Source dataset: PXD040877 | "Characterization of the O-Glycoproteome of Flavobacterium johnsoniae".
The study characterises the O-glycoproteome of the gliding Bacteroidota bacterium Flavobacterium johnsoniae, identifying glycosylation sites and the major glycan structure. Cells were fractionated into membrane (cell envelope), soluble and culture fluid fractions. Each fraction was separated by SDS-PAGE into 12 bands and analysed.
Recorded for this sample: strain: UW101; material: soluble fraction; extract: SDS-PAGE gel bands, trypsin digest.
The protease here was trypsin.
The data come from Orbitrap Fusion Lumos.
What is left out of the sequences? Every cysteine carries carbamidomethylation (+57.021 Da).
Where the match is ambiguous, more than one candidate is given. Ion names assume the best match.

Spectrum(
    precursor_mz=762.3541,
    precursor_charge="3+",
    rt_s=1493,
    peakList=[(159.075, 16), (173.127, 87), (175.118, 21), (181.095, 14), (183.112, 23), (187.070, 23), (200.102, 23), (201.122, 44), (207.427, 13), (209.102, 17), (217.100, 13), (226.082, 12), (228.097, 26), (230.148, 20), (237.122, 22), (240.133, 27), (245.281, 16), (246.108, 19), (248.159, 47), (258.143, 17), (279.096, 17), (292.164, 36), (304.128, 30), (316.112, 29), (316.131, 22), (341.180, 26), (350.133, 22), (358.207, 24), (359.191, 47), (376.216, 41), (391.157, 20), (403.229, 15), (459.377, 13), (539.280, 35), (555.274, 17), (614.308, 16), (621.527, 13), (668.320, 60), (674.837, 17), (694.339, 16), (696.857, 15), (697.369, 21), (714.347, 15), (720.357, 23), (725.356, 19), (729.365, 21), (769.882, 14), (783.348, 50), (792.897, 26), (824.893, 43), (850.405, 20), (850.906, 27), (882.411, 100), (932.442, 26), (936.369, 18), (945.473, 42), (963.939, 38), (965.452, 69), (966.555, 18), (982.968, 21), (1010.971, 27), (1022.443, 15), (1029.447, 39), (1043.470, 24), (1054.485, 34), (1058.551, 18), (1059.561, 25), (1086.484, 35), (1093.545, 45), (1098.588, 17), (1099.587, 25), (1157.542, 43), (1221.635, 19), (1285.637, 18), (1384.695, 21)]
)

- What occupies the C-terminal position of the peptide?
  That is lysine (K).

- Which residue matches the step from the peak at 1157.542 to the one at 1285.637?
  The observed gap, 128.095, agrees with the residue mass of lysine (K), 128.095.

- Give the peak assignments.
  y2	248.159
y3	376.216
y4	539.280
y5	668.320
y6	783.348
y7	882.411
y8	1029.447
y9	1157.542
y10	1285.637
y13²⁺	824.893
y15²⁺	963.939
y18²⁺	1086.484
b2	201.122
b3	258.143
b4	359.191
y3-H2O	358.207
y8-CH4SO	965.452
y9-CH4SO	1093.545
y10-CH4SO	1221.635
y11-CH4SO	1384.695
y13-CH4SO²⁺	792.897
y18-CH4SO²⁺	1054.485
b2-H2O	183.112
b3-H2O	240.133
b4-H2O	341.180
a2	173.127
a3	230.148
internal-GT	159.075
internal-DA	187.070
internal-SGT-H2O	228.097
internal-SGT	246.108
internal-YD	279.096
internal-YK	292.164
internal-DAE	316.112
internal-YDA	350.133

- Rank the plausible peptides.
  LSGTYDAEYKKM(ox)VDEYQTK
Estimated confidence: 99%